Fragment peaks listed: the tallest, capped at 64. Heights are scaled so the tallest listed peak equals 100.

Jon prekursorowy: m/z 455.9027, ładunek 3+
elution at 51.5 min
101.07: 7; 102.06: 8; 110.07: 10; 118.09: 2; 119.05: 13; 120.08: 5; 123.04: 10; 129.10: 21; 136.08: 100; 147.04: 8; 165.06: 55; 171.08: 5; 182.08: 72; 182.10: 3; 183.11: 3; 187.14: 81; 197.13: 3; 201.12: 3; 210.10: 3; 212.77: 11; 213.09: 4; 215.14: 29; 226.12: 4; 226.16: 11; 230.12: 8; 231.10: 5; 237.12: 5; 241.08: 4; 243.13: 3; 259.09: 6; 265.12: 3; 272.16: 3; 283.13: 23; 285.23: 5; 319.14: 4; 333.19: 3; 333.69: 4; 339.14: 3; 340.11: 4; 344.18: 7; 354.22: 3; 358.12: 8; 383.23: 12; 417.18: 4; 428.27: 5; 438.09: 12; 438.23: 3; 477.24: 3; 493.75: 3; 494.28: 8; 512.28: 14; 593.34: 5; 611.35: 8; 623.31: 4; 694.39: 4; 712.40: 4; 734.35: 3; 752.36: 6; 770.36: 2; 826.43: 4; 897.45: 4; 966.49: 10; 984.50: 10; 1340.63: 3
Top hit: TLEEPKQASVTY (prob. 0.99)
PTMs: none
Elemental formula: C60H96N14O22
Calculated monoisotopic mass: 1364.6824 Da
Mass error: +2.9 ppm
Explained intensity: 60%
Bond coverage: 6 of 11
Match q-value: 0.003
Source protein: Syndecan-3 (SDC3, O75056)
Position in protein: 420-431
Taxon: Homo sapiens
Measured neutral mass: 1364.686 Da
Marked peaks:
m/z 136.08: immonium Y
m/z 187.14: a2
m/z 182.08: y1
m/z 215.14: b2
m/z 283.13: y2
m/z 512.28: int PKQAS
m/z 226.16: int PK
m/z 966.49: b9-H2O
m/z 984.50: b9
m/z 102.06: immonium E
m/z 611.35: int PKQASV
m/z 101.07: immonium Q
m/z 344.18: b3
m/z 259.09: int EE
m/z 231.10: int EE-CO
m/z 826.43: b7
m/z 241.08: int EE-H2O
m/z 183.11: int VT-H2O
m/z 197.13: b2-H2O
m/z 354.22: int PKQ
m/z 438.23: y8-H2O²⁺
m/z 201.12: int VT
m/z 243.13: int LE
m/z 265.12: y2-H2O

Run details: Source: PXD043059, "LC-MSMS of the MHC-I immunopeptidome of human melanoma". Species of origin: Homo sapiens. Sample conditions: extract: MHC class I immunoprecipitated peptides. Sample preparation did not include digestion with a protease. Source instrument: orbitrap.